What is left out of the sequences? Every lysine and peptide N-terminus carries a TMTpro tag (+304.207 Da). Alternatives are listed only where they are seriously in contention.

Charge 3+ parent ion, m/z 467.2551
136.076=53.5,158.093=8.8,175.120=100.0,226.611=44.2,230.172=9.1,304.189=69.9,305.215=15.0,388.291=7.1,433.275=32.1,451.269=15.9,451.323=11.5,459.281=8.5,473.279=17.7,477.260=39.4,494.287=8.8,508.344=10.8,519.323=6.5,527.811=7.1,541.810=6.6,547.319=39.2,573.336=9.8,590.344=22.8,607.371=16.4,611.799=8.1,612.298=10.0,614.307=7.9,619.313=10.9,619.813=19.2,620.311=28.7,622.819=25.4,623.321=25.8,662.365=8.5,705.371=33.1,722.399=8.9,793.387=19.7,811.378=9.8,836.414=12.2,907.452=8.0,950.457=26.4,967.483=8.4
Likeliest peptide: QNMDIYRR [secure, 99%]
Mods: only the fixed ones
Molecular formula: C53[13C]7H99N17[15N]2O17S
Bonds covered: 6 of 7
Species: Mus musculus
Precursor neutral mass: 1398.743 Da
Fragment ions: 136.076 (Imm-Y); 158.093 (y1-17); 175.120 (y1); 304.189 (y4(2+)); 305.215 (cleaved tag); 433.275 (b1); 477.260 (y3-17); 494.287 (y3); 519.323 (a2); 547.319 (b2); 590.344 (y4-17); 607.371 (y4); 705.371 (y5-17); 722.399 (y5); 793.387 (b4); 836.414 (y6-17); 950.457 (y7-17); 967.483 (y7)

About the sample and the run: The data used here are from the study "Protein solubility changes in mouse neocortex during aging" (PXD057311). Taxonomy: Mus musculus. Neocortex tissue fractions run on short gels, in-gel trypsin digestion, TMT 18-plex labelling, pooling, basic pH reverse phase fractionation, nano C18 LC-MS/MS (90 min gradient) in data-dependent HCD mode on an Orbitrap. Recorded for this sample: run type: fraction series; material: neocortex; fraction: basic pH fraction 64. Enzymatic digestion was performed using trypsin. Spectra were acquired by HCD fragmentation; the instrument was Orbitrap Exploris 480.